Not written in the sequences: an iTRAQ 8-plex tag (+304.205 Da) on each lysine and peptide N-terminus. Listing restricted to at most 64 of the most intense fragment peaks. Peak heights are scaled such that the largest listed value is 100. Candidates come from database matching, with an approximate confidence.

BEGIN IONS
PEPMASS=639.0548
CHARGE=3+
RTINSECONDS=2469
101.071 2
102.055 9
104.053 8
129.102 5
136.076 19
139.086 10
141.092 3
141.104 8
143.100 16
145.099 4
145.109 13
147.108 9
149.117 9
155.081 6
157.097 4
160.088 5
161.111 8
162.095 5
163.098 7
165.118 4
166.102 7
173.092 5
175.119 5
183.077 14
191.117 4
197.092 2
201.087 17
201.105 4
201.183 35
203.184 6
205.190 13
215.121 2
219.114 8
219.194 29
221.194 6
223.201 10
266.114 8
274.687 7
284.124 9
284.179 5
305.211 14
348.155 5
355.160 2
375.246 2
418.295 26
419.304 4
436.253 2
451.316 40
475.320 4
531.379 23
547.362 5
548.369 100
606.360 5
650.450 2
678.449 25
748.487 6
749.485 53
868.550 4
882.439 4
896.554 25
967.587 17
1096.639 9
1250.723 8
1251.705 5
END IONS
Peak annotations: [(451.316, "y(1)+ +K"), (548.369, "y(2)+ +P"), (274.687, "y(2)++"), (748.487, "y(4)+ +TV"), (418.295, "b(1)+ +L"), (531.379, "b(2)+ +L"), (678.449, "b(3)+ +F"), (749.485, "b(4)+ +A"), (896.554, "b(5)+ +F"), (967.587, "b(6)+ +A"), (1096.639, "b(7)+ +E"), (650.450, "a(3)+"), (155.081, "int(AT-H2O)"), (173.092, "int(AT)"), (183.077, "int(AE-H2O)"), (191.117, "int(FA-CO)"), (201.087, "int(AE)"), (219.114, "int(FA)"), (348.155, "int(FAE)"), (102.055, "imm(E)"), (305.211, "tag ion")]
Rank 1: LLFAFAEATVPK, probability 99%
Mods: only the fixed ones
Calculated monoisotopic mass: 1914.1440 Da
Error: -0.7 ppm
Share of listed intensity explained: 56%
Backbone bonds with an ion: 10 of 11
From protein: Propionyl-CoA carboxylase beta chain, mitochondrial (A0A3Q1ESS8)
Location: 435-446
Taxon: Acanthochromis polyacanthus
Precursor neutral mass: 1914.143 Da

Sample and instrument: Source organism: Acanthochromis polyacanthus. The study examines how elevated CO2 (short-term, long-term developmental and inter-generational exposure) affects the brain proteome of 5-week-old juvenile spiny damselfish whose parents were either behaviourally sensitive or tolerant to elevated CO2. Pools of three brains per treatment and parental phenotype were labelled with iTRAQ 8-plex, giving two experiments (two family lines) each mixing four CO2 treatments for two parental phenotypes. The sample: material: whole brain; time: juvenile, 5 weeks old; extract: protein, tryptic peptides, SCX fractionated; mixed channels: control and elevated CO2 (short-term, long-term, inter-generational) for sensitive and tolerant parental phenotypes. The peptides result from digestion with trypsin. The instrument was Q Exactive HF.